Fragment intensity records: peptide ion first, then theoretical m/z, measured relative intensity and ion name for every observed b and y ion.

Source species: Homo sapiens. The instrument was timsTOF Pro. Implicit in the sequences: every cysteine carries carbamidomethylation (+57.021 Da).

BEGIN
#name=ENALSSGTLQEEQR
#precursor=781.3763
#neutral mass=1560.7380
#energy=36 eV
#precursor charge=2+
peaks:
315.130 617 b3
428.214 90 b4
432.220 602 y3
515.246 278 b5
561.263 466 y4
602.278 602 b6
659.299 436 b7
689.321 654 y5
802.405 1000 y6
873.431 534 b9
960.474 602 y8
1047.506 421 y9
1134.539 797 y10
1247.623 428 y11
END

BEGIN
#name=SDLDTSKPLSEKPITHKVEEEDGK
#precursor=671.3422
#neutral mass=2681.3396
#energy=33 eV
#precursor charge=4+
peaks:
467.230 794 y8^2+
532.225 634 b5
535.759 992 y9^2+
586.283 1000 y10^2+
691.352 969 y12^2+
706.289 282 y6
755.399 542 y13^2+
805.357 504 y7
933.452 305 y8
968.505 733 y17^2+
1076.068 618 y19^2+
1171.559 458 y10
1173.563 496 b11
1301.658 802 b12
END

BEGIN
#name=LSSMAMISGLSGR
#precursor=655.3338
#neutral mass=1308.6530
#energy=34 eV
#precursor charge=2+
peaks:
288.155 323 b3
319.172 205 y3
432.257 236 y4
489.278 655 y5
576.310 596 y6
621.273 391 b6
689.394 522 y7
734.358 273 b7
820.435 1000 y8
891.472 770 y9
1022.512 193 y10
1109.544 68 y11
1196.576 283 y12
END

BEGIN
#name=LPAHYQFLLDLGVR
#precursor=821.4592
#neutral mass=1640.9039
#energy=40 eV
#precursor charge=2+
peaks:
419.240 319 b4
444.293 1000 y4
559.320 517 y5
582.303 242 b5
672.404 217 y6
710.362 377 b6
785.488 391 y7
857.430 295 b7
932.556 575 y8
1060.615 309 y9
1198.625 251 b10
1223.678 444 y10
1360.737 372 y11
1431.774 179 y12
END

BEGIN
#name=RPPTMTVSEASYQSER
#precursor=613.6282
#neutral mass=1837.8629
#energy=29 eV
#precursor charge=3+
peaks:
342.679 281 b6^2+
385.177 880 y6^2+
391.194 419 y3
435.729 1000 b8^2+
452.262 796 b4
485.217 749 y8^2+
519.252 365 y4
528.733 437 y9^2+
535.769 611 b10^2+
583.302 533 b5
682.315 551 y5
684.350 521 b6
724.846 946 b13^2+
769.348 515 y6
783.418 473 b7
840.385 557 y7
870.450 611 b8
969.427 120 y8
999.493 467 b9
1056.459 114 y9
1070.530 461 b10
1157.562 635 b11
END

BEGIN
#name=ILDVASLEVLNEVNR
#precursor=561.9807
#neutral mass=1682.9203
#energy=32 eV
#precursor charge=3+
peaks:
422.238 714 y7^2+
512.308 857 b5
517.273 683 y4
599.340 778 b6
622.336 71 y11^2+
631.316 793 y5
744.400 1000 y6
841.467 667 b8
843.468 675 y7
940.535 286 b9
972.511 698 y8
END

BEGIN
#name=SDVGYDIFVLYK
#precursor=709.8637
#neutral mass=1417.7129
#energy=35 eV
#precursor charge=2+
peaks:
302.135 1000 b3
423.260 591 y3
522.219 955 b5
522.329 606 y4
669.397 621 y5
782.481 523 y6
897.399 508 b8
897.508 515 y7
1060.571 68 y8
1117.593 265 y9
END

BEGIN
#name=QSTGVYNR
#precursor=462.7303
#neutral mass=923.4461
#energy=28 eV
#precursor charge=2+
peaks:
452.225 584 y3
473.235 554 b5
551.294 916 y4
608.315 1000 y5
709.363 569 y6
796.395 423 y7
END

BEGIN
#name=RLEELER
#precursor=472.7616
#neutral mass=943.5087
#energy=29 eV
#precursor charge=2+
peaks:
417.246 661 y3
528.278 468 b4
546.288 440 y4
641.362 908 b5
675.331 1000 y5
770.404 899 b6
788.415 679 y6
END